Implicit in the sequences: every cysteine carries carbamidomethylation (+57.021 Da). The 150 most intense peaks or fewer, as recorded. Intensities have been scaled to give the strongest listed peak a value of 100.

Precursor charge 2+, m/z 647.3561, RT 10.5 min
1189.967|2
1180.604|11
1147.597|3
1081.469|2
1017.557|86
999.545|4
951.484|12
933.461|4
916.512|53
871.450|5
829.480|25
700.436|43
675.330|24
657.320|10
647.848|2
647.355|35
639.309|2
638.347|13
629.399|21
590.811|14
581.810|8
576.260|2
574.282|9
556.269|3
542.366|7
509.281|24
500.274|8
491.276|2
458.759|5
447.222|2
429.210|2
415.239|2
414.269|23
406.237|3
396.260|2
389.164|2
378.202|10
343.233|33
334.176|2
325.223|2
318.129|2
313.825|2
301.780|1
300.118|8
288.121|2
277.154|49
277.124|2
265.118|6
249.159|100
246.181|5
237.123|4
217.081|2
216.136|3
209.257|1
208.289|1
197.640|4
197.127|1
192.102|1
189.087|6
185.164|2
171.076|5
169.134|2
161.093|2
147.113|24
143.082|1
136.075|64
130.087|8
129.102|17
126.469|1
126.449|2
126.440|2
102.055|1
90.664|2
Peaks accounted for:
- E immonium, 102.055
- y1-H2O, 129.102
- y1-NH3, 130.087
- Y immonium, 136.075
- y1, 147.113
- internal TS-CO, 161.093
- internal PV-CO, 169.134
- internal TS-H2O, 171.076
- internal TS, 189.087
- internal PV, 197.127
- internal SK, 216.136
- internal SE, 217.081
- internal YT-CO, 237.123
- y2, 246.181
- a2, 249.159
- internal YT, 265.118
- b2, 277.154
- internal SEA, 288.121
- internal TSE-H2O, 300.118
- internal TSE, 318.129
- y3-H2O, 325.223
- y3, 343.233
- b3, 378.202
- internal TSEA, 389.164
- y4-H2O, 396.260
- y8-H2O 2+, 406.237
- y4, 414.269
- y8 2+, 415.239
- b4-H2O, 447.222
- y9 2+, 458.759
- y10-H2O 2+, 500.274
- y10 2+, 509.281
- y5, 542.366
- b5-H2O, 576.260
- y11-H2O 2+, 581.810
- y11 2+, 590.811
- y6, 629.399
- precursor-H2O 2+, 638.347
- precursor 2+, 647.355
- y7, 700.436
- y8, 829.480
- y9, 916.512
- b9-H2O, 933.461
- b9, 951.484
- y10-H2O, 999.545
- y10, 1017.557
- b11, 1147.597
Possible identities:
- LYTSEASKAPVK [99%]
Elemental formula: C58H96N14O19; Calculated mass: 1292.6976 Da; Precursor mass error: +0.0 ppm; Intensity explained: 89%; Bond coverage: 11 of 11; Protein: Glycogen debranching enzyme (SMACR_01428, A0A8S8ZXT7); Observed mass: 1292.698 Da

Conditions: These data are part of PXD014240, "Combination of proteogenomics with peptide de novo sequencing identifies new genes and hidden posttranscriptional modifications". Sample origin: Sordaria macrospora. Recorded for this sample: strain: R19027 (wild type); genotype: wild type; genome: PRJNA391581; material: mycelium; time: 7 days; medium: BMM liquid medium; method: trypsin digestion, pH 8. Proteins were subjected to digestion with trypsin.